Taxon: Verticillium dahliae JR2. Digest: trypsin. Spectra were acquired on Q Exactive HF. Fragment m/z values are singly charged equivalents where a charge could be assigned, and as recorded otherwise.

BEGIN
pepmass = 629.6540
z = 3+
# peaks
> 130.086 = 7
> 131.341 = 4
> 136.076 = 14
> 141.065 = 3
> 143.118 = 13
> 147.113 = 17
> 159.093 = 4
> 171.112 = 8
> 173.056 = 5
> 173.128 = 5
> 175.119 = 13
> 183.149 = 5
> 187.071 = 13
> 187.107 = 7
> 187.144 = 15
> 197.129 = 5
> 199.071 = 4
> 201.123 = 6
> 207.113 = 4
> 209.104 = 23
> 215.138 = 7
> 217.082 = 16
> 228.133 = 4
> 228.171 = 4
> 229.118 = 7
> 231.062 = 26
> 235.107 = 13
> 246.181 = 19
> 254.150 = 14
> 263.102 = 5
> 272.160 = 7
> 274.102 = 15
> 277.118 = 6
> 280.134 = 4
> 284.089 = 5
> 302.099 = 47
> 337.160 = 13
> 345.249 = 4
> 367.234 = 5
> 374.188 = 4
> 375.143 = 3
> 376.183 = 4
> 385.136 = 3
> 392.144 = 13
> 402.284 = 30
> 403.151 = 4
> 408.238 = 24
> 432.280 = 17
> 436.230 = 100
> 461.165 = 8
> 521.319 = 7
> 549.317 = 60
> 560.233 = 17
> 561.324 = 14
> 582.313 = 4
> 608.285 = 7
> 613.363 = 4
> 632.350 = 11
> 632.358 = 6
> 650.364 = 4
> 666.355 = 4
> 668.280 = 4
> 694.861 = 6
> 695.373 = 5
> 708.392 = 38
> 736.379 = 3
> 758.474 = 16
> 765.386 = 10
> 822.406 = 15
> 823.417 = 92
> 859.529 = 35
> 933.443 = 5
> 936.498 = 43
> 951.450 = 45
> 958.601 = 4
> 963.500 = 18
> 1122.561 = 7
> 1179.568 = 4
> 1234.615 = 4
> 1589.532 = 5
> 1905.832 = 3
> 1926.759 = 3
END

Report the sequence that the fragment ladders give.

Precursor m/z 629.6540, charge 3+, neutral mass 1885.940 Da.

The y ladder begins at 19.018 (water plus a proton) and is read from the C-terminus:
y1 147.113: +128.095 = K
y2 246.181: +99.068 = V
y3 345.249: +99.068 = V
y4 432.280: +87.031 = S
y5 561.324: +129.044 = E
y6 708.392: +147.068 = F
y7 823.417: +115.025 = D
y8 936.498: +113.081 = L/I
y? 1122.561: +186.063 = possibly W, or A + D, or E + G
Remaining mass between the last y ion and MH+: 764.39 = an unread stretch

Beginning at a proton (1.007), read the b ions from the N-terminus:
b2 209.104: +208.097 = possibly A + H
b? 337.160: +128.056 = possibly Q, or A + G
b? 436.230: +99.070 = V
b? 549.317: +113.087 = L/I
b? 650.364: +101.047 = T
b? 765.386: +115.022 = D
b? 822.406: +57.020 = G
b? 951.450: +129.044 = E
b? 1179.568: +228.118 = possibly D + L/I, or E + V

Together the steps give <208.097><128.056>VLTDGELDFESVVK, with each open stretch written as its mass. Leu and Ile weigh the same, so both are written L.

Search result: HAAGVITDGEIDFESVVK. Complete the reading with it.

- HA: calculated 208.096, observed 208.097
- AG: calculated 128.059, observed 128.056
Total: 1885.942 Da calculated, 1885.940 Da from the precursor.

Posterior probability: 0.99
Peak identities:
- 147.11: y1
- 246.18: y2
- 345.25: y3
- 173.13: y3^2+
- 432.28: y4
- 561.32: y5
- 708.39: y6
- 823.42: y7
- 936.50: y8
- 1122.56: y10
- 209.10: b2
- 337.16: b4
- 436.23: b5
- 549.32: b6
- 650.36: b7
- 765.39: b8
- 822.41: b9
- 951.45: b10
- 1179.57: b12
- 130.09: y1-NH3
- 228.17: y2-H2O
- 272.16: y5-H2O^2+
- 632.35: b7-H2O
- 374.19: b8-H2O^2+
- 933.44: b10-H2O
- 408.24: a5
- 521.32: a6
- 173.06: internal DG
- 187.07: internal GE
- 187.11: internal SV
- 187.14: internal IT-CO
- 197.13: internal IT-H2O
- 199.07: internal TD-H2O
- 201.12: internal ID-CO
- 215.14: internal IT
- 217.08: internal TD
- 228.13: internal AGV
- 229.12: internal ID
- 235.11: internal DF-CO
- 263.10: internal DF
- 274.10: internal TDG
- 277.12: internal FE
- 284.09: internal DGE-H2O
- 302.10: internal DGE
- 376.18: internal IDF
- 392.14: internal DFE